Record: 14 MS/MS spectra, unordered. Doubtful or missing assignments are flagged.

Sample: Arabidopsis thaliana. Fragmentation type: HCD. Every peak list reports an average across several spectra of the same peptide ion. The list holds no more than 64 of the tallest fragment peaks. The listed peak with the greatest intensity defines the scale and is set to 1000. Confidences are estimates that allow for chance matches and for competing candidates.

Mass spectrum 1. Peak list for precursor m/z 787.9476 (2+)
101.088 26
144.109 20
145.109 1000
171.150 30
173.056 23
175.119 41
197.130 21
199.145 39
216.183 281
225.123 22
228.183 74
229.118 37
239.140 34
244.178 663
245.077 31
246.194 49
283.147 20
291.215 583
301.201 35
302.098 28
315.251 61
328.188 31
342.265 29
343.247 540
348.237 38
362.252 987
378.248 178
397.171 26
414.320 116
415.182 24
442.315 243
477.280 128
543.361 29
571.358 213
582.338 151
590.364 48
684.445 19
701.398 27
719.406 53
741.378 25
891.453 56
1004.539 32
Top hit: (+144.10)-VVVELGDEIDAK(+144.10), secure
PTMs: an iTRAQ 4-plex tag on the N-terminus and an iTRAQ 4-plex tag on K12; Chemical formula: C64[13C]6H119N15[15N]2O23; Share of listed intensity explained: 87%
Peak labels: y1 = 291.22, y2 = 362.25, y3 = 477.28, y4 = 590.36, y5 = 719.41, y7 = 891.45, y8 = 1004.54, b1 = 244.18, b2 = 343.25, b3 = 442.32, b4 = 571.36, b5 = 684.45, y5-H2O = 701.40, a1 = 216.18, a2 = 315.25, a3 = 414.32, a4 = 543.36, int VV-CO = 171.15, int GD = 173.06, int VV = 199.15, int VE = 229.12, int DE = 245.08, int GDE = 302.10, int VVE = 328.19, int ELGD = 415.18, tag ion = 145.11

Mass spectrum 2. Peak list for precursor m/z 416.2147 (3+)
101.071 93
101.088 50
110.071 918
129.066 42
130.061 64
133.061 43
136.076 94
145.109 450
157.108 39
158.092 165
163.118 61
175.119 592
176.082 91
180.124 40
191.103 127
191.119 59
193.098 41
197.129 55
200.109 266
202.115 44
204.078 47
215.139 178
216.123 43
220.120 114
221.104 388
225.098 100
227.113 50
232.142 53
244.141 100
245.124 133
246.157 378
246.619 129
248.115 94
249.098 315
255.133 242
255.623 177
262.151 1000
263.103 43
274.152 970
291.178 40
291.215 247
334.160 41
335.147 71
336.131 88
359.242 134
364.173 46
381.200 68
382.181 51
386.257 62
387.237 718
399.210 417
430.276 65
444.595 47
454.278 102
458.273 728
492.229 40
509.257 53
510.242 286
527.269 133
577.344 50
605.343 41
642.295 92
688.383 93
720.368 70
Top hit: (+144.10)-EIAFDQHSR, secure
PTMs: an iTRAQ 4-plex tag on the N-terminus; Chemical formula: C51[13C]3H83N16[15N]O17; Share of listed intensity explained: 75%
Peak labels: y1 = 175.12, y2 = 262.15, y3 = 399.21, y3^2 = 200.11, y4 = 527.27, y5 = 642.30, b1 = 274.15, b2 = 387.24, b3 = 458.27, b4 = 605.34, b5 = 720.37, y1-H2O = 157.11, y1-NH3 = 158.09, y2-H2O = 244.14, y2-NH3 = 245.12, y3-H2O = 381.20, y3-NH3 = 382.18, y3-H2O^2 = 191.10, y4-H2O = 509.26, y4-NH3 = 510.24, y4-H2O^2 = 255.13, y4-NH3^2 = 255.62, a1 = 246.16, a2 = 359.24, a3 = 430.28, a4 = 577.34, int HS = 225.10, int FD = 263.10, immonium Q = 101.07, immonium H = 110.07, tag ion = 145.11

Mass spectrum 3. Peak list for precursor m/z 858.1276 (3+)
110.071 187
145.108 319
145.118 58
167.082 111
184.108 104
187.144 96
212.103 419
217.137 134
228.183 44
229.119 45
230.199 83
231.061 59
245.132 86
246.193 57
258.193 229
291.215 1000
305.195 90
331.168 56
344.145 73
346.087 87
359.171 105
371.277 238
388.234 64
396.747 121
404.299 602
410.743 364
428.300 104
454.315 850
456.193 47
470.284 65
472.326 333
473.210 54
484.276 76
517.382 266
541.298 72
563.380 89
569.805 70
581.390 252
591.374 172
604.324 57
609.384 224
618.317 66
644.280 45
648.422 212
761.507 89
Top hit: (+144.10)-IITHPNFNGN(+0.98)TLDNDIMLIK(+144.10), uncertain; alternatively (+144.10)-IITHPNFNGNTLDN(+0.98)DIMLIK(+144.10), outside chance; alternatively (+144.10)-IITHPNFN(+0.98)GNTLDNDIMLIK(+144.10), outside chance
Peak labels for the leading candidate: y1 = 291.22, y2 = 404.30, y3 = 517.38, y4 = 648.42, y5 = 761.51, b1 = 258.19, b2 = 371.28, b3 = 472.33, b4 = 609.38, b4^2 = 305.20, b6^2 = 410.74, b7^2 = 484.28, b8^2 = 541.30, b9^2 = 569.81, b3-H2O = 454.32, b4-H2O = 591.37, b10-H2O^2 = 618.32, a1 = 230.20, a4 = 581.39, int PN-CO = 184.11, int PN = 212.10, int IM-CO = 217.14, int LD = 229.12, int IM = 245.13, int PNF = 359.17, int PNFN = 473.21, immonium H = 110.07, tag ion = 145.11

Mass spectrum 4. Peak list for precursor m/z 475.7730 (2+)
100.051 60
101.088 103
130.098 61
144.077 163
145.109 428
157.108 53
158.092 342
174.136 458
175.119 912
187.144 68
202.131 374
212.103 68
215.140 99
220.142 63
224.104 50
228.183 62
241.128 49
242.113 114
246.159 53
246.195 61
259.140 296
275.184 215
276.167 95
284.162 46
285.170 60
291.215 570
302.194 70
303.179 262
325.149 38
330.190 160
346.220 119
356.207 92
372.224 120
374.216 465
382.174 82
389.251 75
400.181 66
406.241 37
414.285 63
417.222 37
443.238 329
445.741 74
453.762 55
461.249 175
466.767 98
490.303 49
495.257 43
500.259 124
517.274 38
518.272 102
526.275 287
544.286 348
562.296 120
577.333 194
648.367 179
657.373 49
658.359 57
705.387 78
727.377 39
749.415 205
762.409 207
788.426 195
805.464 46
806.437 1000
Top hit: (+144.10)-GTASTLTR, secure
PTMs: an iTRAQ 4-plex tag on the N-terminus; Chemical formula: C36[13C]3H71N12[15N]O14; Share of listed intensity explained: 59%
Peak labels: y1 = 175.12, y2 = 276.17, y3 = 389.25, y4 = 490.30, y5 = 577.33, y6 = 648.37, y7 = 749.42, b1 = 202.13, b2 = 303.18, b3 = 374.22, b4 = 461.25, b5 = 562.30, y1-H2O = 157.11, y1-NH3 = 158.09, y2-NH3 = 259.14, y3-NH3 = 372.22, b2-H2O = 285.17, b3-H2O = 356.21, b4-H2O = 443.24, b5-H2O = 544.29, b6-H2O = 657.37, a1 = 174.14, a2 = 275.18, a3 = 346.22, precursor-H2O^2 = 466.77, int TL-CO = 187.14, int TL = 215.14, tag ion = 145.11

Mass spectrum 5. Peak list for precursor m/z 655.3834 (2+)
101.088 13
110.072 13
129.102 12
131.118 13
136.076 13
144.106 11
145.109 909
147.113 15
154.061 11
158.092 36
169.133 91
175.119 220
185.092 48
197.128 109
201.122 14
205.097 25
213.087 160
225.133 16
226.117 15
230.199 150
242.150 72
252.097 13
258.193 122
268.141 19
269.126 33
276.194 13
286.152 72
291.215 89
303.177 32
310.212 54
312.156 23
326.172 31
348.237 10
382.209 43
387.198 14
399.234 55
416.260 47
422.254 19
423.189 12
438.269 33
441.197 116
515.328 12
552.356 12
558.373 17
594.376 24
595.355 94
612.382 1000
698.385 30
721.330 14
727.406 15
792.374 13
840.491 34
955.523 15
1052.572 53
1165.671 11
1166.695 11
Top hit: (+144.10)-LPDIDPVLQR, secure
PTMs: an iTRAQ 4-plex tag on the N-terminus; Chemical formula: C56[13C]3H100N15[15N]O17; Share of listed intensity explained: 87%
Peak labels: y1 = 175.12, y2 = 303.18, y3 = 416.26, y4 = 515.33, y5 = 612.38, y6 = 727.41, y7 = 840.49, y8 = 955.52, y9 = 1052.57, b1 = 258.19, b5 = 698.39, y1-NH3 = 158.09, y2-NH3 = 286.15, y3-NH3 = 399.23, y5-NH3 = 595.36, a1 = 230.20, int PV-CO = 169.13, int PD-CO = 185.09, int PV = 197.13, int PD = 213.09, int LQ = 242.15, int PVL = 310.21, int DPV = 312.16, int PDI = 326.17, int PVLQ = 438.27, int PDID = 441.20, tag ion = 145.11

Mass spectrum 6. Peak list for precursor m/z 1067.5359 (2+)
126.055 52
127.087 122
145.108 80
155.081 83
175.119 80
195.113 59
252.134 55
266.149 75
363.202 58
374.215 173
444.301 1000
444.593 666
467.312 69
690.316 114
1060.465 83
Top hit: (+144.10)-VGPPPAPSGGLPGTDNSDQAR, uncertain
Peak labels: y1 = 175.12, y3 = 374.22, y6 = 690.32, y10 = 1060.47, tag ion = 145.11

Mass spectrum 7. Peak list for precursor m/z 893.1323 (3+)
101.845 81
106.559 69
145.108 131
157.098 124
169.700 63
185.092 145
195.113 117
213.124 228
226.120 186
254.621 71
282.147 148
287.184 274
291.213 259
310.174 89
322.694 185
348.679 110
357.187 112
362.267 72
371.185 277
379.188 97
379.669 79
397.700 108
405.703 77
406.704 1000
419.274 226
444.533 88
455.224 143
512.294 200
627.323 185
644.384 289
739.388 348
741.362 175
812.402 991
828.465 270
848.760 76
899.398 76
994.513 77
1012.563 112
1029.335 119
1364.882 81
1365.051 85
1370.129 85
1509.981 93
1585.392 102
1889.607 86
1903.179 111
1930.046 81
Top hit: (+144.10)-AAPQDNAPPPPPPSPSPSPSPQGAK(+144.10), probable
PTMs: an iTRAQ 4-plex tag on the N-terminus and an iTRAQ 4-plex tag on K25; Chemical formula: C113[13C]6H185N31[15N]2O37; Share of listed intensity explained: 53%
Peak labels: y1 = 291.21, y3 = 419.27, y5 = 644.38, y5^2 = 322.69, y7 = 828.47, y9 = 1012.56, y14^2 = 739.39, b2 = 287.18, b4 = 512.29, b5 = 627.32, b6 = 741.36, b7 = 812.40, int PS-CO = 157.10, int PS = 185.09, int PP = 195.11, int PQ = 226.12, int PPS = 282.15, tag ion = 145.11

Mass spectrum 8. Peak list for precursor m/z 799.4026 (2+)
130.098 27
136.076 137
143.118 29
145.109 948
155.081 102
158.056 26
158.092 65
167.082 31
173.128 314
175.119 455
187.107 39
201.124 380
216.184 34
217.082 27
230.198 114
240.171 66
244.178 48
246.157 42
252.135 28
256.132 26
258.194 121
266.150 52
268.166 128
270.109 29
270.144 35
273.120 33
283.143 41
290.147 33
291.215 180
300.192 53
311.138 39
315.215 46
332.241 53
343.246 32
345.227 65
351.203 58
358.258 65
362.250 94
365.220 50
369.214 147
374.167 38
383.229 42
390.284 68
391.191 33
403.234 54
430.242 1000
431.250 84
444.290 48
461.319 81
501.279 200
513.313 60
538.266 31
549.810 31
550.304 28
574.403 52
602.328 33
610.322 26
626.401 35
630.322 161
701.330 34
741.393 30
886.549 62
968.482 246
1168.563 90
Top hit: (+144.10)-IGDAEPGIYFTDR, secure
PTMs: an iTRAQ 4-plex tag on the N-terminus; Chemical formula: C69[13C]3H108N17[15N]O23; Share of listed intensity explained: 62%
Peak labels: y1 = 175.12, y2 = 290.15, y3 = 391.19, y4 = 538.27, y5 = 701.33, y8 = 968.48, y10 = 1168.56, b1 = 258.19, b2 = 315.22, b3 = 430.24, b4 = 501.28, b5 = 630.32, y1-NH3 = 158.09, y2-NH3 = 273.12, y3-NH3 = 374.17, a1 = 230.20, a5 = 602.33, int PG = 155.08, int TD = 217.08, int PGI = 268.17, int YF-CO = 283.14, int YF = 311.14, immonium Y = 136.08, tag ion = 145.11, b3 iso1 = 431.25

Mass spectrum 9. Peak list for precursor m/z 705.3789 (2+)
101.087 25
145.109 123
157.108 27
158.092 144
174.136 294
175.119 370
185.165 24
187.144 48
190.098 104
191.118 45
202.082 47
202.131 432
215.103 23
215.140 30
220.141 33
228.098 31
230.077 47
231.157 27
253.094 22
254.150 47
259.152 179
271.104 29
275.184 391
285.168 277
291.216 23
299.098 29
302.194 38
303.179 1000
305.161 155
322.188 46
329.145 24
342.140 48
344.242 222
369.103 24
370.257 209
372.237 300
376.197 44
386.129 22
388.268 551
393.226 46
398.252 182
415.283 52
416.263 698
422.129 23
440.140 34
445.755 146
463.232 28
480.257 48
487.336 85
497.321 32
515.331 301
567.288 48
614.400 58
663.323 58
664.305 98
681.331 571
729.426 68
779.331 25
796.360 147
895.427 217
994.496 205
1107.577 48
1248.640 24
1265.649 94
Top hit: (+144.10)-GTIVVDNSSAFR, secure
PTMs: an iTRAQ 4-plex tag on the N-terminus; Chemical formula: C58[13C]3H100N17[15N]O20; Share of listed intensity explained: 79%
Peak labels: y1 = 175.12, y2 = 322.19, y3 = 393.23, y4 = 480.26, y5 = 567.29, y6 = 681.33, y7 = 796.36, y8 = 895.43, y9 = 994.50, y10 = 1107.58, b1 = 202.13, b2 = 303.18, b3 = 416.26, b4 = 515.33, b5 = 614.40, b6 = 729.43, y1-H2O = 157.11, y1-NH3 = 158.09, y2-NH3 = 305.16, y3-NH3 = 376.20, y4-NH3 = 463.23, y6-H2O = 663.32, y6-NH3 = 664.31, y7-NH3 = 779.33, b2-H2O = 285.17, b3-H2O = 398.25, b4-H2O = 497.32, a1 = 174.14, a2 = 275.18, a3 = 388.27, a4 = 487.34, int TI-CO = 187.14, int NS = 202.08, int VD = 215.10, int TI = 215.14, int DN = 230.08, int VDN = 329.15, tag ion = 145.11

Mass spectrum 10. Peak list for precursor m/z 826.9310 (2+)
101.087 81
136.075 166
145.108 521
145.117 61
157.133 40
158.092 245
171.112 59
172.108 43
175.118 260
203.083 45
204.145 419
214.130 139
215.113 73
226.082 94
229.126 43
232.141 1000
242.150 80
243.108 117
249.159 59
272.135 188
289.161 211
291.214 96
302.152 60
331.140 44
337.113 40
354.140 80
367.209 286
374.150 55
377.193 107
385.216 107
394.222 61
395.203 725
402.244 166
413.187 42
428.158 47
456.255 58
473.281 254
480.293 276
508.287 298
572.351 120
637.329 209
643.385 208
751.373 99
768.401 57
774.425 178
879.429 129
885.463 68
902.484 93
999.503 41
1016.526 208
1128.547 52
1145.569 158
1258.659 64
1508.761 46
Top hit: (+144.10)-SYLENQMAVALGGR, secure
PTMs: an iTRAQ 4-plex tag on the N-terminus; Chemical formula: C68[13C]3H117N20[15N]O22S; Share of listed intensity explained: 89%
Peak labels: y1 = 175.12, y3 = 289.16, y4 = 402.24, y5 = 473.28, y6 = 572.35, y7 = 643.39, y8 = 774.43, y9 = 902.48, y10 = 1016.53, y11 = 1145.57, y12 = 1258.66, b1 = 232.14, b2 = 395.20, b3 = 508.29, b4 = 637.33, b5 = 751.37, b6 = 879.43, y1-NH3 = 158.09, y2-H2O = 214.13, y2-NH3 = 215.11, y3-NH3 = 272.14, y4-NH3 = 385.22, y5-NH3 = 456.26, y9-NH3 = 885.46, y10-NH3 = 999.50, y11-NH3 = 1128.55, b2-H2O = 377.19, a1 = 204.15, a2 = 367.21, a3 = 480.29, int AV = 171.11, int MA = 203.08, int AVA = 242.15, int NQ = 243.11, int MAV = 302.15, int QMA = 331.14, int NQM = 374.15, immonium Y = 136.08, tag ion = 145.11

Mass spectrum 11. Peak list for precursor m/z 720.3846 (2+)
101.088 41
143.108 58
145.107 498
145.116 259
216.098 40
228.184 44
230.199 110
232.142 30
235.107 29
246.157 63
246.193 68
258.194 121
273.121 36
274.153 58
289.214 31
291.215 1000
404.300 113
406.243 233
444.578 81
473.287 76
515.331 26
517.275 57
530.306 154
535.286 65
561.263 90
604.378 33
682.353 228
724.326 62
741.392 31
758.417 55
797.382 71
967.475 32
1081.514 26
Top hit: (+144.10)-ITNGLDFEDK(+144.10), secure
PTMs: an iTRAQ 4-plex tag on the N-terminus and an iTRAQ 4-plex tag on K10; Chemical formula: C58[13C]6H102N14[15N]2O21; Share of listed intensity explained: 71%
Peak labels: y1 = 291.22, y2 = 406.24, y3 = 535.29, y4 = 682.35, y5 = 797.38, b1 = 258.19, b3 = 473.29, b4 = 530.31, b6 = 758.42, y3-H2O = 517.28, b6-NH3 = 741.39, a1 = 230.20, int TN = 216.10, int TNG = 273.12, tag ion = 145.11

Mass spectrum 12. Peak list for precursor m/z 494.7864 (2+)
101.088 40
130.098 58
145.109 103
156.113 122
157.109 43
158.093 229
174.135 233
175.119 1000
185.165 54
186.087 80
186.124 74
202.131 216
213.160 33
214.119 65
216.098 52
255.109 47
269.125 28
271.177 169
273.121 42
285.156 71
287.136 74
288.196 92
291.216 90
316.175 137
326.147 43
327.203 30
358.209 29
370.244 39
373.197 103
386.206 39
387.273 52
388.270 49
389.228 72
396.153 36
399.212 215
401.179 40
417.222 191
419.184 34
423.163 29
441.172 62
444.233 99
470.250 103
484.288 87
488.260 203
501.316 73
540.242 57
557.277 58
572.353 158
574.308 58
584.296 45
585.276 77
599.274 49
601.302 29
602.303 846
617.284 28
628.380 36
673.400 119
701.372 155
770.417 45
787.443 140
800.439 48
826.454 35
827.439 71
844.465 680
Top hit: (+144.10)-GNTANVIR, secure
PTMs: an iTRAQ 4-plex tag on the N-terminus; Chemical formula: C38[13C]3H73N14[15N]O13; Share of listed intensity explained: 73%
Peak labels: y1 = 175.12, y3 = 387.27, y4 = 501.32, y5 = 572.35, y6 = 673.40, y7 = 787.44, b1 = 202.13, b2 = 316.18, b3 = 417.22, b4 = 488.26, b5 = 602.30, b6 = 701.37, y1-H2O = 157.11, y1-NH3 = 158.09, y2-NH3 = 271.18, y3-NH3 = 370.24, y4-NH3 = 484.29, y7-NH3 = 770.42, b3-H2O = 399.21, b4-H2O = 470.25, b5-H2O = 584.30, b5-NH3 = 585.28, a1 = 174.14, a3 = 389.23, a5 = 574.31, int VI-CO = 185.17, int AN = 186.09, int NV-CO = 186.12, int VI = 213.16, int NV = 214.12, int NT = 216.10, int NTA-H2O = 269.13, int ANV = 285.16, int NTA = 287.14, int NVI = 327.20, int TANV = 386.21, int NTAN = 401.18, tag ion = 145.11

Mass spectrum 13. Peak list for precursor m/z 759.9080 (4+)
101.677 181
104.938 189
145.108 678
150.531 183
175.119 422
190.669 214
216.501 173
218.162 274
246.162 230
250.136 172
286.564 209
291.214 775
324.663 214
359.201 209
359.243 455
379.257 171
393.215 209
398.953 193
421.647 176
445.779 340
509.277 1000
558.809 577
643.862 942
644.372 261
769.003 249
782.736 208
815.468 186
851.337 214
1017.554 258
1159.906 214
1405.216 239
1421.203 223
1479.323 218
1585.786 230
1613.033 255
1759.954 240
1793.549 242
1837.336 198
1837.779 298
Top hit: (+144.10)-SK(+144.10)PETGEVIGVFESLQPSDTDLGAK(+144.10), uncertain
Peak labels: y1 = 291.21, b7 = 1017.55, b7^2 = 509.28, b8^2 = 558.81, b10^2 = 643.86, tag ion = 145.11, b10^2 iso1 = 644.37

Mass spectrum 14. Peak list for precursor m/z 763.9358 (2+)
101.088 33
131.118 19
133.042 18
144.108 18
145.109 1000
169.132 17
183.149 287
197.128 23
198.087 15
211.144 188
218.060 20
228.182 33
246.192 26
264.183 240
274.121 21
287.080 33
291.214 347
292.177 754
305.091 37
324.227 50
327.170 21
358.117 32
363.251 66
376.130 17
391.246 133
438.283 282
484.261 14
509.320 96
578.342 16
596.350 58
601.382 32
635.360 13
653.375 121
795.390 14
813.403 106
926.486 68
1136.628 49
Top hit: (+144.10)-FVPILC(+57.02)GSAFK(+144.10), secure
PTMs: an iTRAQ 4-plex tag on the N-terminus, carbamidomethylation on C6 and an iTRAQ 4-plex tag on K11; Chemical formula: C67[13C]6H115N15[15N]2O16S; Share of listed intensity explained: 95%
Peak labels: y1 = 291.21, y2 = 438.28, y3 = 509.32, y4 = 596.35, y5 = 653.38, y6 = 813.40, y7 = 926.49, y9 = 1136.63, b1 = 292.18, b2 = 391.25, b4 = 601.38, y4-H2O = 578.34, y5-H2O = 635.36, y6-H2O = 795.39, a1 = 264.18, a2 = 363.25, int VP-CO = 169.13, int PI-CO = 183.15, int VP = 197.13, int PI = 211.14, int C(+57.02)G = 218.06, int LC(+57.02) = 274.12, int C(+57.02)GS-H2O = 287.08, int C(+57.02)GS = 305.09, int PIL = 324.23, int C(+57.02)GSA = 376.13, int PILC(+57.02) = 484.26, immonium C(cam) = 133.04, tag ion = 145.11